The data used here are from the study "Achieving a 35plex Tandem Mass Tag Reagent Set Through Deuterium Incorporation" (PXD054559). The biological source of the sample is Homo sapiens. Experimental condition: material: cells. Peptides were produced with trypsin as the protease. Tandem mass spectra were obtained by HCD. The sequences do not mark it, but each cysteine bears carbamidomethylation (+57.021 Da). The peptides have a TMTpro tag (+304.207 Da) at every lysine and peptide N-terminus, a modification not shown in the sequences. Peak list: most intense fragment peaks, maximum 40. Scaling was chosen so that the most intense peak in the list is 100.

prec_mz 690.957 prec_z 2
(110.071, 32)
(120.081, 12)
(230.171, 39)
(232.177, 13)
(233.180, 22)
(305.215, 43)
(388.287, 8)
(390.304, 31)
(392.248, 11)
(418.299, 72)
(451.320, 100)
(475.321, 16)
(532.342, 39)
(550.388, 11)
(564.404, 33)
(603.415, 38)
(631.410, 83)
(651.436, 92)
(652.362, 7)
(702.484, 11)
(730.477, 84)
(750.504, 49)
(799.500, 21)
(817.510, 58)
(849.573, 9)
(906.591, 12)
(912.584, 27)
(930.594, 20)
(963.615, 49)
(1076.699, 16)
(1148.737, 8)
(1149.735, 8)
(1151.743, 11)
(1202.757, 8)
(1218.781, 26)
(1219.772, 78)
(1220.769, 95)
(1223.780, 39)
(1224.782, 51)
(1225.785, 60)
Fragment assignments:
451.320 y1
564.404 y2
651.436 y3
750.504 y4
849.573 y5
906.591 y6
963.615 y7
418.299 b1
475.321 b2
532.342 b3
631.410 b4
730.477 b5
817.510 b6
930.594 b7
799.500 b6-H2O
912.584 b7-H2O
390.304 a1
603.415 a4
702.484 a5
305.215 tag ion
Rank 1: LGGVVSIK - 99%
Modifications: only the fixed ones
Chemical formula: C51[13C]14H115N11[15N]4O16
Calculated mass: 1379.8997 Da
Backbone bonds with an ion: 7 of 7
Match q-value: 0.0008
Source protein: Transformation/transcription domain-associated protein (TRRAP, Q9Y4A5)
Species: Homo sapiens
Observed mass: 1379.899 Da
Stretches of unproven order: none